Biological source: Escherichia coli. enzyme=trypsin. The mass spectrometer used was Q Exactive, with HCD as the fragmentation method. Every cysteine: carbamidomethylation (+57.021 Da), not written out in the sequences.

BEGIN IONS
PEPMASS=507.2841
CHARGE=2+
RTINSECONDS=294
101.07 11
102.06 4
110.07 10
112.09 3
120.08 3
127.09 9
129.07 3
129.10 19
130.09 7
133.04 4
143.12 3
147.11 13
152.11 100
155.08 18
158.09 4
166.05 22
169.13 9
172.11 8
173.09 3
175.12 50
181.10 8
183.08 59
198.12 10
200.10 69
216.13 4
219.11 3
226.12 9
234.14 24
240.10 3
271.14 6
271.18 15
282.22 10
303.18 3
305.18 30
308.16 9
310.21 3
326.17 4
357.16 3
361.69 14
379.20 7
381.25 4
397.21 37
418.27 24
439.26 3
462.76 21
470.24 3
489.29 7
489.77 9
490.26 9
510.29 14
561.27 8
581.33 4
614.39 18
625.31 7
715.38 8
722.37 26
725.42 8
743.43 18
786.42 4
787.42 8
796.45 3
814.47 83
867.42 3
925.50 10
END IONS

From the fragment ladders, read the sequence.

At charge 2+, a precursor m/z of 507.2841 gives a neutral mass of 1012.554 Da.

y series, C-terminal residue first, counted from water plus a proton (19.018):
y1 147.11: +128.09 = K
y2 234.14: +87.03 = S
y3 305.18: +71.04 = A
y4 418.27: +113.09 = L/I
y? 614.39: +196.12 = perhaps P + V (order unknown)
y? 743.43: +129.04 = E
y? 814.47: +71.04 = A
From the final y ion to the whole peptide (MH+): 199.09 = perhaps A + Q (order unknown)

b series, N-terminal end first, starting from the mass of a proton (1.007):
b2 200.10: +199.09 = perhaps A + Q (order unknown)
b3 271.14: +71.04 = A

These singly charged ions give only part of the sequence: [gap 199.09]AE[gap 196.12]LASK. L stands for leucine or isoleucine, which have the same mass.

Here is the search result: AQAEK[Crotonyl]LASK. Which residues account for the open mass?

AQ accounts for the 199.09 gap (calc. 199.096).
K[Crotonyl] accounts for the 196.12 gap (calc. 196.121).
Peptide mass: 1012.555 Da (calculated).

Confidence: near certain
Ions assigned:
ion	m/z
y7	814.47
b2	200.10
b2-NH3	183.08
int AEK[Crotonyl]	397.21
y3	305.18
y4	418.27
y2	234.14
y8-H2O(2+)	462.76
y1-H2O	129.10
y5	614.39
y6	743.43
int AEK[Crotonyl]L	510.29
y1	147.11
immonium Q	101.07
y8-NH3	925.50
int K[Crotonyl]L-CO	282.22
int EK[Crotonyl]-H2O	308.16
a2	172.11
y6-H2O	725.42
int AEK[Crotonyl]-H2O	379.20
y1-NH3	130.09
b3	271.14
int EK[Crotonyl]	326.17
immonium E	102.06
int K[Crotonyl]LA	381.25
y2-H2O	216.13
y7-H2O	796.45
int EK[Crotonyl]L	439.26
int K[Crotonyl]L	310.21